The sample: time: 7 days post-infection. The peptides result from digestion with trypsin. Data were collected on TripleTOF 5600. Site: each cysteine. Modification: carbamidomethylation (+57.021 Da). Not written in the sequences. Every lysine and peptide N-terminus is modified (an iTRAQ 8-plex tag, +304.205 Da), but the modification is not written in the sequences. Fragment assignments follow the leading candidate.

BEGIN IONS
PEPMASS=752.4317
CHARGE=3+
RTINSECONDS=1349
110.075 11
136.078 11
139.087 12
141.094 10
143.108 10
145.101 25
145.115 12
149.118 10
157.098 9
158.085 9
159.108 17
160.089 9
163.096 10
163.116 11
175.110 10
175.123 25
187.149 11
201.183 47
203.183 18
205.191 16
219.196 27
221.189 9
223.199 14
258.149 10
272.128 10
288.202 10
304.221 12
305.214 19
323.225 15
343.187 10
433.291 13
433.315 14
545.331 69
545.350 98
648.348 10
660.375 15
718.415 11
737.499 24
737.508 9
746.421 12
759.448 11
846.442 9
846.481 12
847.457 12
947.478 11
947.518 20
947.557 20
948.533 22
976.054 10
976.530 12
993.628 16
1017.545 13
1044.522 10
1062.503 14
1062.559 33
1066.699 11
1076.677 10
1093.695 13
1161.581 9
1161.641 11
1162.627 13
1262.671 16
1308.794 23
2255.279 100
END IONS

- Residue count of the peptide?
  It contains 15 residues.

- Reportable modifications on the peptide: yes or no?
  No, none to report.

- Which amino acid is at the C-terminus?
  R = arginine.

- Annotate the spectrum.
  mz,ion
175.12,y1
288.20,y2
545.33,y5
660.38,y6
759.45,y7
846.48,y8
947.52,y9
1062.56,y10
1161.64,y11
1262.67,y12
737.51,b1
433.29,b2++
993.63,b3
1308.79,b6
1044.52,y10-H2O
1076.68,b4-H2O
847.46,b10-NH3++
976.05,b13-NH3++
746.42,precursor-H2O+++
258.15,internal GVT
272.13,internal VDG
305.21,cleaved tag

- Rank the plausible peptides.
  KQQTVDTSVDGVTIR, 99%

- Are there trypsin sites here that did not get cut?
  Yes, 1; the enzyme did not cut after K1.

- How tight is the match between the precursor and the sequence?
  The error is -0.4 ppm relative to the theoretical m/z of 752.4320.